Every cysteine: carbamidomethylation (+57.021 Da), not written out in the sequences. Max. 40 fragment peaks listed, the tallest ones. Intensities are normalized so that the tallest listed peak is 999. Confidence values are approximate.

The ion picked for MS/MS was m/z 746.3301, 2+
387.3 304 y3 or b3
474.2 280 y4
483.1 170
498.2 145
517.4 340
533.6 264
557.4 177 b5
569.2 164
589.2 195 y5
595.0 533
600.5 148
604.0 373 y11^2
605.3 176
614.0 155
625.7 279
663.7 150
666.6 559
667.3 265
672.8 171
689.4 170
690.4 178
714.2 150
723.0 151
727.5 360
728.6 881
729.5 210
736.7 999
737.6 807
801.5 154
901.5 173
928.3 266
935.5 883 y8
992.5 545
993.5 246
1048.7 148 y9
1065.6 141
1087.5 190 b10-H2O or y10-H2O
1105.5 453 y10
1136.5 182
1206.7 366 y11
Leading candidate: VWTGLGCEDSPDR
ID confidence: high
Close rivals: none close
Modified residues: only the fixed ones; Mass error: -0.2 ppm; Bonds covered: 6 of 12; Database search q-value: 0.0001; Residues whose order the peaks leave open: V1-W2, G6-E8, S10-R13

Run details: The sample was prepared from Verticillium longisporum. Sample details: strain: Vl43; material: culture supernatant (exoproteome); medium: simulated xylem medium; time: 4 days in test medium after 4 days pre-culture. Digestion protease: trypsin. MS instrument: LTQ Orbitrap Velos | fragmentation: CID. Low-resolution MS/MS; allow 0.5 m/z on fragment masses.